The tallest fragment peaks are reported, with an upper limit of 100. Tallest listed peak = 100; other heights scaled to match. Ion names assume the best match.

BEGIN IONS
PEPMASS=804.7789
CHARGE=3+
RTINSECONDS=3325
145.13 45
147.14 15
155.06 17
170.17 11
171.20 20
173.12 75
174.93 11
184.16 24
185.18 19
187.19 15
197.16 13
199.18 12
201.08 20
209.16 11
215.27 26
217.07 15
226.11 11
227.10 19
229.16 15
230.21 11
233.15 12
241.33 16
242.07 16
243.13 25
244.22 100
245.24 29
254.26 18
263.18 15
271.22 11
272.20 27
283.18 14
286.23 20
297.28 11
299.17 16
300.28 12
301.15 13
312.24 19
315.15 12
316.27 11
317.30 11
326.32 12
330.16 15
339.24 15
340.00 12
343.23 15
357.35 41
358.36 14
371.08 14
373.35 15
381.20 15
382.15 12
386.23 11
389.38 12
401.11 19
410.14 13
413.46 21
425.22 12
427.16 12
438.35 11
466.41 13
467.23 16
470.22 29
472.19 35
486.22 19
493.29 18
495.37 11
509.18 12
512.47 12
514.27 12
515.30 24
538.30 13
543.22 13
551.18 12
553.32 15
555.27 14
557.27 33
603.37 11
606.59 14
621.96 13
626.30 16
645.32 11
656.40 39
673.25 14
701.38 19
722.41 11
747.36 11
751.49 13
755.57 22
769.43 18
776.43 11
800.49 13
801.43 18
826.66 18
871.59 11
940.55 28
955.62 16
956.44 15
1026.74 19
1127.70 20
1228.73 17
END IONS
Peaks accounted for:
| m/z | ion |
|---|---|
| 147.14 | y1 |
| 244.22 | y2 |
| 357.35 | y3 |
| 557.27 | y5 |
| 656.40 | y6 |
| 755.57 | y7 |
| 826.66 | y8 |
| 955.62 | y9 |
| 1026.74 | y10 |
| 1127.70 | y11 |
| 1228.73 | y12 |
| 173.12 | b2 |
| 286.23 | b3 |
| 701.38 | b8 |
| 800.49 | b9 |
| 871.59 | b10 |
| 339.24 | y3-18 |
| 940.55 | b11-18 |
| 145.13 | a2 |
| 358.36 | y3 isotope |
Best hit: TALTDAAGVASLLTTAEAVVAELPK, very strong
Modified residues: none
Elemental formula: C106H182N26O37
Error: -0.4 ppm
Share of listed intensity explained: 32%
Backbone bonds with an ion: 16 of 24
Protein: Heat shock protein 60A (409384, A0A7M7R753)
Organism: Apis mellifera
Order not fixed by the main ion series: T1-A2, T4-G8, S11-L13, A21-E22

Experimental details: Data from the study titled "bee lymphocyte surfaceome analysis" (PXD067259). Material from Apis mellifera was analysed. Sample details: material: hemocytes; extract: cell-surface tryptic shaving peptides. Protease used: trypsin. For these measurements the instrument was Orbitrap Exploris 240 and fragmentation was done by HCD. MS2 resolution: low (0.5 m/z tolerance).